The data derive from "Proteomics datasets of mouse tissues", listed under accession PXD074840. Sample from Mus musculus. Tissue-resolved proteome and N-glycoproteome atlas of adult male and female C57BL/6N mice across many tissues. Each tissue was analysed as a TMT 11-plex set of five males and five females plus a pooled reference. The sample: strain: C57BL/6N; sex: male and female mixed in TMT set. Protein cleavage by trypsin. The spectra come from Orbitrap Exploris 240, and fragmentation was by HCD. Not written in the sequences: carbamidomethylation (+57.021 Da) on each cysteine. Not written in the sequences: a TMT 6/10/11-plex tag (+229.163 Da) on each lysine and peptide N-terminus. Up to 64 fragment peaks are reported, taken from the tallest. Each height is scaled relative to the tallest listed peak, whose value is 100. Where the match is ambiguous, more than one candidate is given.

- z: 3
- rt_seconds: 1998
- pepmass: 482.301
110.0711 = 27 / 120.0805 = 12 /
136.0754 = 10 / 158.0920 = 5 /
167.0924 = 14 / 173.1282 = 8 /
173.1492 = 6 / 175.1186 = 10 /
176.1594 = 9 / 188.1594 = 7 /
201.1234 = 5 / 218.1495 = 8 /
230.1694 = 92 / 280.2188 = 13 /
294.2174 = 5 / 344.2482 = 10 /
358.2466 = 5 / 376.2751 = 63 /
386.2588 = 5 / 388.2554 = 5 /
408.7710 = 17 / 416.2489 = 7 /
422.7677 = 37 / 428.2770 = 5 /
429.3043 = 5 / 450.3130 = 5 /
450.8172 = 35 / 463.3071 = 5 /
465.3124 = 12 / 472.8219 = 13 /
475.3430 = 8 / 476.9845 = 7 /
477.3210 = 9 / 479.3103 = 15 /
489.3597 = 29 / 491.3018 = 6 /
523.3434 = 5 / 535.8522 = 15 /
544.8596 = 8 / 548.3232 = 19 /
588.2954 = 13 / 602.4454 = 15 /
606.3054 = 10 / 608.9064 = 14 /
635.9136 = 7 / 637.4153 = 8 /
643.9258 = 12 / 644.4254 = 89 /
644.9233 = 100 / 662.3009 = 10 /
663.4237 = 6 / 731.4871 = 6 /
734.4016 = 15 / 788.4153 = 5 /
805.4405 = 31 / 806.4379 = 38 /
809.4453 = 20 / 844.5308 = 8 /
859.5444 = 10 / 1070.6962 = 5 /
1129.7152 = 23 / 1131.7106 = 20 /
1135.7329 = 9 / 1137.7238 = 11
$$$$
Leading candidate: QKEIEIAR
Estimated probability: 85%
Not ruled out: none
PTMs: only the fixed ones | Formula: C58[13C]8H115N15[15N]2O18 | Monoisotopic mass: 1443.8815 Da | Matched intensity: 16% | Backbone bonds with an ion: 4 of 7 | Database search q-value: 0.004 | Taxon: Mus musculus
Assigned peaks: 158.0920 y1-NH3, 175.1186 y1, 230.1694 tag ion, 358.2466 b2^2+, 422.7677 b3^2+, 479.3103 b4^2+, 844.5308 b3